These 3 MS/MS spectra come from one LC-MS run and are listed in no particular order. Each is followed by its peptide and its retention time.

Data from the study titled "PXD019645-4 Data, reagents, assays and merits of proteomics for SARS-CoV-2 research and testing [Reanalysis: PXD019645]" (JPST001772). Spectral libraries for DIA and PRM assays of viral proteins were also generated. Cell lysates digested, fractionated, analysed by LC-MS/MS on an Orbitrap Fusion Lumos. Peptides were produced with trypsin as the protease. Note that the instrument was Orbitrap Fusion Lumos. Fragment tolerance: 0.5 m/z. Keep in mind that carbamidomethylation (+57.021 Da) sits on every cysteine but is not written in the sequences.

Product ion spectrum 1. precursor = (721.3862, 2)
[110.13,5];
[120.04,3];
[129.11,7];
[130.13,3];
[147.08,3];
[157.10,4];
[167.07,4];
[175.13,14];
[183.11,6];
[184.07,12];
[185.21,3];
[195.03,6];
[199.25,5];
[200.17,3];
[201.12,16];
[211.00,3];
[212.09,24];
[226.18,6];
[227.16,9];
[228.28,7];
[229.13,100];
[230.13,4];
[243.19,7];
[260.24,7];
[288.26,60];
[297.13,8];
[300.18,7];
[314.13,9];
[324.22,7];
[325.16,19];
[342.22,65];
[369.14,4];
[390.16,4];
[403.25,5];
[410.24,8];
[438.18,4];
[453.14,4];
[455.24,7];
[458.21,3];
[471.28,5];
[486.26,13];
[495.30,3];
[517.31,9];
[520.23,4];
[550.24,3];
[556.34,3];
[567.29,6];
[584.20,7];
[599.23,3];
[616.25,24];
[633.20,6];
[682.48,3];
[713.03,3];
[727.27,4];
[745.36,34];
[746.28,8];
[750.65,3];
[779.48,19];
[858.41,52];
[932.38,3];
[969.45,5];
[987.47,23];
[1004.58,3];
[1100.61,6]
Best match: NNLLEIEVNDLR
Assignment confidence: 0.99
Peak assignments: y1-H2O = 157.10, y1 = 175.13, a2 = 201.12, b2-H2O = 211.00, b2-NH3 = 212.09, b2 = 229.13, y2 = 288.26, a3 = 314.13, b3-H2O = 324.22, b3-NH3 = 325.16, b3 = 342.22, y3 = 403.25, b4-NH3 = 438.18, b4 = 455.24, y4 = 517.31, a5 = 556.34, b5-NH3 = 567.29, b5 = 584.20, y5-NH3 = 599.23, y5 = 616.25, y6 = 745.36, y6 M+1 = 746.28, y7 = 858.41, y8-H2O = 969.45, y8 = 987.47, y9 = 1100.61
Recorded at 13.2 min

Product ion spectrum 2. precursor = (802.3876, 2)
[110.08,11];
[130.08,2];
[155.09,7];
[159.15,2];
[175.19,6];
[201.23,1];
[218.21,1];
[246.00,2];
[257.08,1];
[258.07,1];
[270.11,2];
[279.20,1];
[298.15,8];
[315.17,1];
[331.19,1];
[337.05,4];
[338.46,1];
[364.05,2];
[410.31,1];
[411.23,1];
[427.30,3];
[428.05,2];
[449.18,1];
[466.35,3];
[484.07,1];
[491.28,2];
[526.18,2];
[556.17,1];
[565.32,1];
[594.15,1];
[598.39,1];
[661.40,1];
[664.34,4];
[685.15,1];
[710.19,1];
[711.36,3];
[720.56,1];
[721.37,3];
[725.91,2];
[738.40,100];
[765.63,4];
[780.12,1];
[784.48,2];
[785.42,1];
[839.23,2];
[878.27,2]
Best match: HCGEQNLTVVQYR
Assignment confidence: 0.99
Peak assignments: y1 = 175.19, a2 = 270.11, b2 = 298.15, b3-H2O = 337.05, y5 = 664.34, y6 = 765.63
Recorded at 6.4 min

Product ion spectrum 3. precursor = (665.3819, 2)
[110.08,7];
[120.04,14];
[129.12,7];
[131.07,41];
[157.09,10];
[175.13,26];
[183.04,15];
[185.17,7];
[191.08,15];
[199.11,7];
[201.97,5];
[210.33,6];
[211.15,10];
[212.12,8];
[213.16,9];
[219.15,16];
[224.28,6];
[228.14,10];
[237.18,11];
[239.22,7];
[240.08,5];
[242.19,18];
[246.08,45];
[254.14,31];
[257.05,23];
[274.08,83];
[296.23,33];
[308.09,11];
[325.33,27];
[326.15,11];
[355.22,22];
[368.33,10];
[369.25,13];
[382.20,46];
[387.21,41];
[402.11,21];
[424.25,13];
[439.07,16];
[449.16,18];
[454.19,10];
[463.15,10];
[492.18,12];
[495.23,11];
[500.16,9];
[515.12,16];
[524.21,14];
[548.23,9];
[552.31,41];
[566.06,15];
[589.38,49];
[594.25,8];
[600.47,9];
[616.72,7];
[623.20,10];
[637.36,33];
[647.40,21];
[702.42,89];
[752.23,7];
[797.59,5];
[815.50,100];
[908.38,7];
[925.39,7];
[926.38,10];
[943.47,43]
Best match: LCLQLLSDVLR
Assignment confidence: 0.99
Peak assignments: y1-H2O = 157.09, y1 = 175.13, a2 = 246.08, b2 = 274.08, y3-H2O or b3-H2O = 369.25, b3 or y3 = 387.21, b4 = 515.12, y5 = 589.38, y6 = 702.42, y7-H2O = 797.59, y7 = 815.50, b8-H2O = 925.39, y8 or b8 = 943.47
Recorded at 16.0 min